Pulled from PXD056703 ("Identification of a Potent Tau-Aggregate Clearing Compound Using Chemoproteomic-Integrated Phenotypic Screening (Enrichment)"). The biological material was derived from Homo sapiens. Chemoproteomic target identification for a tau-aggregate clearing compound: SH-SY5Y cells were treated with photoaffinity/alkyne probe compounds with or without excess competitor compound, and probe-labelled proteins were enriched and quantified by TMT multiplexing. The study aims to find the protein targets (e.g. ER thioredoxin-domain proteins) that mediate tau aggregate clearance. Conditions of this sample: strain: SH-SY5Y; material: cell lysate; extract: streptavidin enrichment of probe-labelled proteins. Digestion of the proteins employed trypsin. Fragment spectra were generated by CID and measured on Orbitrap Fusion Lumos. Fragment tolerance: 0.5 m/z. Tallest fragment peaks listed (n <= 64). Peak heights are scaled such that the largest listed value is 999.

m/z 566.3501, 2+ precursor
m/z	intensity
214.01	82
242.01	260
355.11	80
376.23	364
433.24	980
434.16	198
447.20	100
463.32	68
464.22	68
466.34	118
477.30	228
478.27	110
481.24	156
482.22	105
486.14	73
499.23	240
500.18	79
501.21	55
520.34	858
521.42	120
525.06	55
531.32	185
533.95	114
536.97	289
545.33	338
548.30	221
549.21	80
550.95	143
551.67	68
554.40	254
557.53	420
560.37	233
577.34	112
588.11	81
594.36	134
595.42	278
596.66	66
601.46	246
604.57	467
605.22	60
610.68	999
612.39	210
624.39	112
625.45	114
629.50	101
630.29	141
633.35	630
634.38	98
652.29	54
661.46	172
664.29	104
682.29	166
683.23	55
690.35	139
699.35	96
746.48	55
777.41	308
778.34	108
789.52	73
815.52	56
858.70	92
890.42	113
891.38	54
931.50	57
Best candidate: TVANLLSGK[TMT6plex] [0.99]
Modifications: a TMT 6/10/11-plex tag on K9; Monoisotopic mass: 1130.6862 Da; Precursor mass error: -0.5 ppm; Intensity explained: 41%; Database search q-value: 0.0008; Source protein: Treacle protein (TCOF1, Q13428); Position in protein: 147-155; Neutral mass: 1130.686 Da; Residues the ladder does not order: T1-V2, A3-N4
Marked peaks:
214.01	82	n/a
242.01	260	n/a
355.11	80	n/a
376.23	364	y1
433.24	980	y2
434.16	198	y2 iso1
447.20	100	n/a
463.32	68	n/a
464.22	68	n/a
466.34	118	y7 2+
477.30	228	n/a
478.27	110	n/a
481.24	156	b5-H2O
482.22	105	n/a
486.14	73	n/a
499.23	240	b5
500.18	79	b5 iso1
501.21	55	n/a
520.34	858	y3
521.42	120	y3 iso1
525.06	55	n/a
531.32	185	n/a
533.95	114	n/a
536.97	289	n/a
545.33	338	n/a
548.30	221	n/a
549.21	80	n/a
550.95	143	n/a
551.67	68	n/a
554.40	254	n/a
557.53	420	prec-H2O 2+
560.37	233	n/a
577.34	112	n/a
588.11	81	n/a
594.36	134	b6-H2O
595.42	278	n/a
596.66	66	n/a
601.46	246	n/a
604.57	467	n/a
605.22	60	n/a
610.68	999	n/a
612.39	210	b6
624.39	112	n/a
625.45	114	n/a
629.50	101	n/a
630.29	141	n/a
633.35	630	y4
634.38	98	y4 iso1
652.29	54	n/a
661.46	172	n/a
664.29	104	n/a
682.29	166	b7-NH3
683.23	55	b7-NH3 iso1
690.35	139	n/a
699.35	96	b7
746.48	55	y5
777.41	308	n/a
778.34	108	n/a
789.52	73	n/a
815.52	56	n/a
858.70	92	n/a
890.42	113	n/a
891.38	54	n/a
931.50	57	y7